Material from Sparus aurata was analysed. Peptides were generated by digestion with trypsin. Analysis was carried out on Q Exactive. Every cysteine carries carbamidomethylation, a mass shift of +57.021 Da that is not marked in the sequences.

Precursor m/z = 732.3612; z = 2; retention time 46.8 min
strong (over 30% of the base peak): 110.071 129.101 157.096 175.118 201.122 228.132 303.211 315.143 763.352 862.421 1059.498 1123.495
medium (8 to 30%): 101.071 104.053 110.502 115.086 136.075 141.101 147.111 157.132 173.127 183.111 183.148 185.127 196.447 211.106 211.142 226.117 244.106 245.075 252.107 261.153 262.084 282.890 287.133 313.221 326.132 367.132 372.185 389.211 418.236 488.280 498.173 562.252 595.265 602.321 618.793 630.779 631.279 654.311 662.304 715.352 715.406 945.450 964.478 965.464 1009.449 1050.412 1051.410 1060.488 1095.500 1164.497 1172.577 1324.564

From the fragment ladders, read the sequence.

The 2+ precursor ion, m/z 732.3612, has neutral mass 1462.708 Da.

y-ion series, C-terminus onward, starting at 19.018 (water plus a proton):
y1 175.118: +156.100 = R
y2 303.211: +128.093 = K
y3 418.236: +115.025 = D
y5 662.304: +244.068 = perhaps D + E (order unknown)
y6 763.352: +101.048 = T
y7 862.421: +99.069 = V
y8 1009.449: +147.028 = M(+15.99)
y9 1123.495: +114.046 = N
What is left from the last y ion to MH+: 340.22 = a gap, left open

From a start of one proton (1.007), the b ions read from the N-terminal end:
b? 157.096: +156.089 = perhaps R, or G + V (order unknown)
b? 228.132: +71.036 = A

Across the two ladders, b 228.132 to the complement of y 1123.495: 113.10 = L/I

Combined: <156.089>ALNM(+15.99)VT<244.068>DKR. These steps give only the mass of each gap. I and L are not distinguished.

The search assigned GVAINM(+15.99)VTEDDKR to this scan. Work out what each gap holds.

156.089: GV, 156.090 by calculation
244.068: ED, 244.070 by calculation
The whole peptide comes to 1462.709 Da, against 1462.708 measured.

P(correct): 0.99
Fragment matches:
imm. M: 104.053
a2: 129.101
b2: 157.096
int(AI-CO): 157.132
int(VT-CO): 173.127
y1: 175.118
int(VT-H2O): 183.111
int(AI): 185.127
int(VT): 201.122
b3: 228.132
int(ED): 245.075
int(NM(+15.99)): 262.084
y2: 303.211
y3: 418.236
y9^2: 562.252
y10^2: 618.793
y11^2: 654.311
y5: 662.304
y6: 763.352
y7: 862.421
y8-CH4SO: 945.450
y8: 1009.449
y9-CH4SO: 1059.498
y9: 1123.495
y10-CH4SO: 1172.577